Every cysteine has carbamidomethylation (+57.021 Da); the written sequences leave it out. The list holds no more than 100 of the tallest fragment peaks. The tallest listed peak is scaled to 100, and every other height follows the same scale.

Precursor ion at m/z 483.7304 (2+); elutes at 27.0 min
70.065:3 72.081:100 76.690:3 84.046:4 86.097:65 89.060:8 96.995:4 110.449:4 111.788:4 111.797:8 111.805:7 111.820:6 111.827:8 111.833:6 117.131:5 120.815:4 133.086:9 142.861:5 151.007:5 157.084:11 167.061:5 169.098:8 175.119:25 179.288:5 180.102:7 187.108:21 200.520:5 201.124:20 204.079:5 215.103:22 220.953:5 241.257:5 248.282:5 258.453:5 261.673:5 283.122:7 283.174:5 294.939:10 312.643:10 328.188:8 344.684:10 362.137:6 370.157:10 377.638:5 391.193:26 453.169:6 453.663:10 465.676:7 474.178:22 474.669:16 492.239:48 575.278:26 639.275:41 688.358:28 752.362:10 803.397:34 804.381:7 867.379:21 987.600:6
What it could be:
- VDLM[+15.9949]TSER | confident
Theoretical neutral mass: 965.4488 Da
Error: -2.6 ppm
Share of listed intensity explained: 56%
Bonds covered: 6 of 7
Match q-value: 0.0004
Protein: G protein-regulated inducer of neurite outgrowth 1 (Gprin1, Q3UNH4)
Species: Mus musculus
Precursor neutral mass: 965.446 Da
Stretches of unproven order: S6-E7
Peak identities: 175.119 (y1), 391.193 (y3), 492.239 (y4), 639.275 (y5), 752.362 (y6), 867.379 (y7), 215.103 (b2), 328.188 (b3), 575.278 (y5-CH4SO), 688.358 (y6-CH4SO), 187.108 (a2), 72.081 (imm V), 84.046 (imm E-H2O), 86.097 (imm L/I)

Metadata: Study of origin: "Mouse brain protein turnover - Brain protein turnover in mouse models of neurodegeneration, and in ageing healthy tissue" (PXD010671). The material is from Mus musculus. The sample: medium: heavy lysine (13C6-lysine) diet. Digest: trypsin. Instrument = Q Exactive; fragmentation = HCD.